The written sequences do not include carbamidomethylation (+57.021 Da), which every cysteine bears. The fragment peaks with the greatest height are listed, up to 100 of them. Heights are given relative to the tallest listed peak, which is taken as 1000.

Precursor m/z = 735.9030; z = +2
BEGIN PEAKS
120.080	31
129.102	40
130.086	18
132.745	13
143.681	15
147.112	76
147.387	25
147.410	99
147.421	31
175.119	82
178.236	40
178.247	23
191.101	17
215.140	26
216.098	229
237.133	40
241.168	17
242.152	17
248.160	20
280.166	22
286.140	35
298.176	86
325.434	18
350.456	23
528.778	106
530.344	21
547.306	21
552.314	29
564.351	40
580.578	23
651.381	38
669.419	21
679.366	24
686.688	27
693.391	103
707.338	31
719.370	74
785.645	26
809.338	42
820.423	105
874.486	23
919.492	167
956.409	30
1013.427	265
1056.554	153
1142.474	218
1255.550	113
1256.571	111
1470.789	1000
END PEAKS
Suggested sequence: ITTVHVICGLETK (99%)
Mods: only the fixed ones
Formula: C64H111N17O20S
Error: +0.2 ppm
Cleavages seen: 9 of 12
Neutral mass: 1469.791 Da
Matched peaks:
| m/z | ion |
|---|---|
| 129.102 | y1-H2O |
| 130.086 | y1-NH3 |
| 147.112 | y1 |
| 215.140 | b2 |
| 248.160 | y2 |
| 298.176 | b3-H2O |
| 528.778 | y9++ |
| 547.306 | y5 |
| 552.314 | b5 |
| 651.381 | b6 |
| 679.366 | y12++ |
| 707.338 | y6 |
| 820.423 | y7 |
| 919.492 | y8 |
| 1056.554 | y9 |
| 1470.789 | precursor |

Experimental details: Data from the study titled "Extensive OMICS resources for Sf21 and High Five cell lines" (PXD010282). Species in the dataset: Spodoptera frugiperda and Trichoplusia ni. Conditions of this sample: strain: High Five; material: cells; extract: tryptic peptides, high pH reversed-phase prefractionated; method: MaxQuant Andromeda peak list, HCD FTMS. Proteins were cut into peptides with trypsin. Fragments with a clear isotope pattern were recalculated as singly charged ions.